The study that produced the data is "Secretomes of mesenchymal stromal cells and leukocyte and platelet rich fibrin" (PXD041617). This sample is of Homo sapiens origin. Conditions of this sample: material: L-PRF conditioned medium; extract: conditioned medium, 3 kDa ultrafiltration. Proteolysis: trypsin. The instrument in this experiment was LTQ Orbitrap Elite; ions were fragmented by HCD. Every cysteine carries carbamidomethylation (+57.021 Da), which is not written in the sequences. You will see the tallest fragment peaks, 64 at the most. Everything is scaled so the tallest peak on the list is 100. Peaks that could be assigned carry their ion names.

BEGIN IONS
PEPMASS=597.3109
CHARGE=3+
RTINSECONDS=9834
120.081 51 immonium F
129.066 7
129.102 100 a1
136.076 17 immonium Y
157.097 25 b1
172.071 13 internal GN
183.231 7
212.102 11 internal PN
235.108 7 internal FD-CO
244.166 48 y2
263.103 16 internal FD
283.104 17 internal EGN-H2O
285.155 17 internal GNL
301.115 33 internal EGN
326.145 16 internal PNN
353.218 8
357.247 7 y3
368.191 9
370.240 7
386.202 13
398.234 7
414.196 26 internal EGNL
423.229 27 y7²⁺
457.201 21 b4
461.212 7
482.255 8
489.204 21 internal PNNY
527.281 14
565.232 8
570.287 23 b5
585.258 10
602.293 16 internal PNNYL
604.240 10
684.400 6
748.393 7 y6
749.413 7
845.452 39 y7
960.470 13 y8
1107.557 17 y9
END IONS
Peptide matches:
1. [Carbamyl]-IEGNLIFDPNNYLPK (90%)
Modifications: carbamylation on the N-terminus | Chemical formula: C82H124N20O25 | Theoretical neutral mass: 1788.9046 Da | Mass error: +3.5 ppm | Cleavages seen: 9 of 14 | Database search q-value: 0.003 | From protein: Apolipoprotein B-100 (APOB, P04114) | Residues: 655-669 | Species: Homo sapiens